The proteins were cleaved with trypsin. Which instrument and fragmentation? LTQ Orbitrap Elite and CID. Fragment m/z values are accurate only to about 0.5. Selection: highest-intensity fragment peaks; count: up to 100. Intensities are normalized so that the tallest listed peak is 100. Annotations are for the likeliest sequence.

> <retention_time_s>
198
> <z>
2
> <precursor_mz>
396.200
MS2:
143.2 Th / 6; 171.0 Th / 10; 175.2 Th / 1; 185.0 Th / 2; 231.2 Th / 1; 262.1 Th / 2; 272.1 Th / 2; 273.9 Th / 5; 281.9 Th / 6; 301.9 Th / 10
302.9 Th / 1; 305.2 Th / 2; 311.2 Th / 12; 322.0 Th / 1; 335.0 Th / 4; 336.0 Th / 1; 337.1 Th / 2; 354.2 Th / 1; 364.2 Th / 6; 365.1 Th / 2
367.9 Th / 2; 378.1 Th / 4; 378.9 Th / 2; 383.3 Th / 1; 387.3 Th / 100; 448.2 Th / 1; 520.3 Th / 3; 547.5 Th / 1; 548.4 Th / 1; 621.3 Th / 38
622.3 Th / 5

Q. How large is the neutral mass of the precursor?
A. M = (m/z − 1.00728) × 2 = 790.385 Da.

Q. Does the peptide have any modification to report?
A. Negative.

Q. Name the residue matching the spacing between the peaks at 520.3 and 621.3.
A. The gap comes to 101.0. The residue that fits is threonine (T), residue mass 101.0.

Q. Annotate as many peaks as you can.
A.
143.2 a2
171.0 b2
262.1 y2
311.2 y5 2+
387.3 p-H2O 2+
520.3 y4
621.3 y5
622.3 y5 isotope

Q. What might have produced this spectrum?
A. AVTEESR (prob. 90%)

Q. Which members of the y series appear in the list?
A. y2, y4 and y5.

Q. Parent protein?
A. DUF1641 domain-containing protein (BAE27_04930, A0A1E7YP67), residues 2 to 8.